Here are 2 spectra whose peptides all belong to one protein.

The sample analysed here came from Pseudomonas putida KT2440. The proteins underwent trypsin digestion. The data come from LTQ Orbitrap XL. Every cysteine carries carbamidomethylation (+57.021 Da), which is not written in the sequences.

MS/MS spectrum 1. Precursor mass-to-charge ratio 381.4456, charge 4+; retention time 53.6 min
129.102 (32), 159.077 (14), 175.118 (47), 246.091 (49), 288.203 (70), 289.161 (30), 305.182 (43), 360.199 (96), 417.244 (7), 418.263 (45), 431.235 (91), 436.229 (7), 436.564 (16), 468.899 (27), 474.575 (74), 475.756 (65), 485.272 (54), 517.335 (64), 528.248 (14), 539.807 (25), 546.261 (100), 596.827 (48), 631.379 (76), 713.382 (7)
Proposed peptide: TDNNKYRDVEIR (0.99)
Fragment ions: 175.118: y1; 288.203: y2; 360.199: y8+++; 417.244: y3; 436.229: y10+++; 474.575: y11+++; 475.756: y7++; 539.807: y8++; 596.827: y9++

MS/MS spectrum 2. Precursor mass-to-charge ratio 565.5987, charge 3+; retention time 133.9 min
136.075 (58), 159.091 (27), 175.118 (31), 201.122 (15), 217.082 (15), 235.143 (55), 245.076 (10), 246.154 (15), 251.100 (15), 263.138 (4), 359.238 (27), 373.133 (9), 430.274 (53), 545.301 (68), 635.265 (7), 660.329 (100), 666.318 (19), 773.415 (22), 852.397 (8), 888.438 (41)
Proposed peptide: YVDEQATDLDDALAR (0.99)
Fragment ions: 136.075: imm Y; 175.118: y1; 217.082: TD internal; 235.143: a2; 245.076: DE internal; 246.154: y2; 263.138: b2; 359.238: y3; 373.133: DEQ internal; 430.274: y4; 545.301: y5; 635.265: b5; 660.329: y6; 773.415: y7; 888.438: y8

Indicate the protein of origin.
Urocanate hydratase (hutU, Q88CZ6).

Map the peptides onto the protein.
TDNNKYRDVEIR (2-13), YVDEQATDLDDALAR (211-225).

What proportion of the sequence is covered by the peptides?
The sequence coverage is 27 of 557 residues, equal to 5%.